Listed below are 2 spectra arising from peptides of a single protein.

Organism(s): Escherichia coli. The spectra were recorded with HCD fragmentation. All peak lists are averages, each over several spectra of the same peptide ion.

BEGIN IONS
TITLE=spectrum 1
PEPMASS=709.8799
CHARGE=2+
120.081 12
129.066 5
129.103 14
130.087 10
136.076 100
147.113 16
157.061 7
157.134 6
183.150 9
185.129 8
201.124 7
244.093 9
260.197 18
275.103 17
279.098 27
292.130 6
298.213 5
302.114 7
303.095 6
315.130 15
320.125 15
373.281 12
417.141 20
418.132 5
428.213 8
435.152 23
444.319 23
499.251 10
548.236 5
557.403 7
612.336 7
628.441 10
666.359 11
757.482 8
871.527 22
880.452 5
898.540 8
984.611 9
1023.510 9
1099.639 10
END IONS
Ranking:
1) [Formyl]-QYDINEAIALLK, 99%
Labelled peaks: a1 (129.066), y1-H2O (129.103), y1-NH3 (130.087), imm(Y) (136.076), y1 (147.113), b1 (157.061), int(AI-CO) (157.134), int(AI) (185.129), int(NE) (244.093), y2 (260.197), int(YD) (279.098), a2 (292.130), int(IAL) (298.213), b2-H2O (302.114), b2-NH3 (303.095), int(NEA) (315.130), b2 (320.125), y3 (373.281), b3-H2O (417.141), int(INEA) (428.213), b3 (435.152), y4 (444.319), b4 (548.236), y5 (557.403), y6 (628.441), y7 (757.482), y8 (871.527), y9 (984.611), y10 (1099.639)

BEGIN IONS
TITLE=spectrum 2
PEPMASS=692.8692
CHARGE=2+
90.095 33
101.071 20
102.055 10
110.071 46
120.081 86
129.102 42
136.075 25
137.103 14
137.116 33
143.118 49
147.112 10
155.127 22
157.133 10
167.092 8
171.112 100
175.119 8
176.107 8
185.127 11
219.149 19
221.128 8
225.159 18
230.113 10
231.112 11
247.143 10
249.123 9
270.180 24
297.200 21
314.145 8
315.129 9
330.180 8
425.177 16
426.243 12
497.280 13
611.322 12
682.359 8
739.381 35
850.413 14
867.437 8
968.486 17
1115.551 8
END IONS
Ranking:
1) VAVFTQGANAEAAK[Label:13C(6)15N(2)], 99%
Labelled peaks: imm(Q) (101.071), imm(E) (102.055), imm(F) (120.081), y1-H2O (137.116), a2 (143.118), y1 (155.127), b2 (171.112), int(VF-CO) (219.149), int(FT-CO) (221.128), int(TQ) (230.113), int(FT-H2O) (231.112), int(VF) (247.143), int(FT) (249.123), b3 (270.180), y3 (297.200), int(GANA) (314.145), int(NAE) (315.129), y4 (426.243), y5 (497.280), y6 (611.322), y7 (682.359), y8 (739.381), y9-NH3 (850.413), y9 (867.437), y10 (968.486), y11 (1115.551)

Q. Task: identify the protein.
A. Large ribosomal subunit protein uL1 (rplA, P0A7L0).

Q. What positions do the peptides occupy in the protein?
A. QYDINEAIALLK (20-31), VAVFTQGANAEAAK (75-88).

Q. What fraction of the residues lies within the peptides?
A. 26/234 residues (11%).